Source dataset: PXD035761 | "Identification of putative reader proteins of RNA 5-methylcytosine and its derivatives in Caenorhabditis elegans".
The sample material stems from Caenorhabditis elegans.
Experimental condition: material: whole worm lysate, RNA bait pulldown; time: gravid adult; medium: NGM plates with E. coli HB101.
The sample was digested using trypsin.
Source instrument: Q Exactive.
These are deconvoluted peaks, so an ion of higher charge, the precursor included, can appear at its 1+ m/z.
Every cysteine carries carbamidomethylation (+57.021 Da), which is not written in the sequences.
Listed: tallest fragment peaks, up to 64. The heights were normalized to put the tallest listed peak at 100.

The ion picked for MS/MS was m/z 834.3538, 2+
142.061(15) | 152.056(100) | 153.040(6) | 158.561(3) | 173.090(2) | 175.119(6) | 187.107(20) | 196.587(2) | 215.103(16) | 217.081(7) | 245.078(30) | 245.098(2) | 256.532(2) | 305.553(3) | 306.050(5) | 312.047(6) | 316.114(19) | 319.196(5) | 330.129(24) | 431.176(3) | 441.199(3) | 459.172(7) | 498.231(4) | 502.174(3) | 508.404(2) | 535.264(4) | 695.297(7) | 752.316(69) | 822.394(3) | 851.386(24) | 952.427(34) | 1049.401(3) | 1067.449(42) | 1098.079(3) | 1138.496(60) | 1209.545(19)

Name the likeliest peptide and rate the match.
DVDEAADTVGCCSLR
Conf.: 0.99

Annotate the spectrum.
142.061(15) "none" | 152.056(100) "none" | 153.040(6) "none" | 158.561(3) "none" | 173.090(2) "none" | 175.119(6) "y1" | 187.107(20) "a2" | 196.587(2) "none" | 215.103(16) "b2" | 217.081(7) "internal DT" | 245.078(30) "internal DE" | 245.098(2) "none" | 256.532(2) "none" | 305.553(3) "none" | 306.050(5) "none" | 312.047(6) "none" | 316.114(19) "internal DEA" | 319.196(5) "none" | 330.129(24) "b3" | 431.176(3) "a4" | 441.199(3) "none" | 459.172(7) "b4" | 498.231(4) "none" | 502.174(3) "none" | 508.404(2) "none" | 535.264(4) "y4" | 695.297(7) "y5" | 752.316(69) "y6" | 822.394(3) "none" | 851.386(24) "y7" | 952.427(34) "y8" | 1049.401(3) "none" | 1067.449(42) "y9" | 1098.079(3) "none" | 1138.496(60) "y10" | 1209.545(19) "y11"

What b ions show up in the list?
b2, b3 and b4.

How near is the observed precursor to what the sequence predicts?
By calculation the m/z is 834.3536, which means an error of +0.2 ppm.

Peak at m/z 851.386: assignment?
The ion y7 accounts for m/z 851.386: the last 7 residues (VGCCSLR), charge 1+.

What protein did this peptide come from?
DNA topoisomerase 1 (top-1, O17966), residues 536 to 550.